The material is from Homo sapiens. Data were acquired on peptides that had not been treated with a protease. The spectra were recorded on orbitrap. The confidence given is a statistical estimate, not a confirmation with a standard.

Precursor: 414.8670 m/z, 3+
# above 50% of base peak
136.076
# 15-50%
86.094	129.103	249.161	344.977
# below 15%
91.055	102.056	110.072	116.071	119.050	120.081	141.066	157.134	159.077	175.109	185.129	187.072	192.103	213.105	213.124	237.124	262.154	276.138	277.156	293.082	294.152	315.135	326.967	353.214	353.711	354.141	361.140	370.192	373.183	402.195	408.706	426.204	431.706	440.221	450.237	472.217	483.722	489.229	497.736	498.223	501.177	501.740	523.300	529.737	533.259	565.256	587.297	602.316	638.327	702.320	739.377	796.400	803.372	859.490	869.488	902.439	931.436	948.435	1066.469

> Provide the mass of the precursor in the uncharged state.
Take the m/z, subtract 1.00728, multiply what remains by 3, and you get 1241.579 Da.

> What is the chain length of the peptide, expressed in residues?
It contains 10 residues.

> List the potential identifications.
YIYTDHM[Oxidation]KGV
Est. probability: 0.99
Runners-up: n/a

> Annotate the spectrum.
y2 at 175.11, y4 at 450.24, y5 at 587.30, y5^2 at 294.15, y6 at 702.32, y7 at 803.37, y7^2 at 402.20, y8^2 at 483.72, b2 at 277.16, b3 at 440.22, y5-CH4SO at 523.30, y5-CH4SO^2 at 262.15, y6-CH4SO at 638.33, y7-CH4SO at 739.38, y7-CH4SO^2 at 370.19, y8-CH4SO at 902.44, y8-H2O at 948.44, a2 at 249.16, internal-M[Oxidation]K at 276.14, internal-TDH at 354.14, internal-TDHM[Oxidation] at 501.18, immonium L/I at 86.09, immonium H at 110.07, immonium Y at 136.08

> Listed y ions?
y2, y4, y5, y6, y7 and y8.

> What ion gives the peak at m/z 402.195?
m/z 402.195: y7^2, the last 7 residues (TDHMKGV), charge 2+.